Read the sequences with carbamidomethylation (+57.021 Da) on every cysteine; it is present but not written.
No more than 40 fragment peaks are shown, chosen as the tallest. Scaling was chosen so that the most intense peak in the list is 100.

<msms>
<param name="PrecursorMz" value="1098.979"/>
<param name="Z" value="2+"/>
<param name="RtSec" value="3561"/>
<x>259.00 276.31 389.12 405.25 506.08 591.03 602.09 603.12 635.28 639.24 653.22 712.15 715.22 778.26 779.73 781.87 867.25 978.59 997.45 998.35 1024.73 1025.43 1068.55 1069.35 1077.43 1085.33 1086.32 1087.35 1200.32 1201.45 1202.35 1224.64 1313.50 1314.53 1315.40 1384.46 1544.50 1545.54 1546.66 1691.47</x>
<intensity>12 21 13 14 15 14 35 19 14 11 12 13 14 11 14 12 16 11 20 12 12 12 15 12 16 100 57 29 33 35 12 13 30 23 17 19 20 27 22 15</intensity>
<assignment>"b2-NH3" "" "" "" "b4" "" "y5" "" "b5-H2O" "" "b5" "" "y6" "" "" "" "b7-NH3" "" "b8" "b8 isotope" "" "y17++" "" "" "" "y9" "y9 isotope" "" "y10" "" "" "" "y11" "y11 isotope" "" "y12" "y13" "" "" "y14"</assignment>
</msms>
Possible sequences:
1. FQETFCALDPCLLGTHQC	0.99
Mods: only the fixed ones | Elemental formula: C94H141N25O30S3 | Share of listed intensity explained: 56% | Bonds covered: 9 of 17 | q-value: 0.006 | Specificity: one end was not made by the enzyme | Order taken from the database: Q2-T4, P10-L12, G14-C18

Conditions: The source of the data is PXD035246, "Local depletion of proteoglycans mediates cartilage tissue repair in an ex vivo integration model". The sample analysed here came from Sus scrofa domesticus. Sample conditions: material: articular cartilage explant; medium: SILAC DMEM with 10% dialyzed FBS, heavy arginine and lysine. Digest: trypsin. Setup: Orbitrap Fusion Lumos, HCD. Fragment m/z values are accurate only to about 0.5.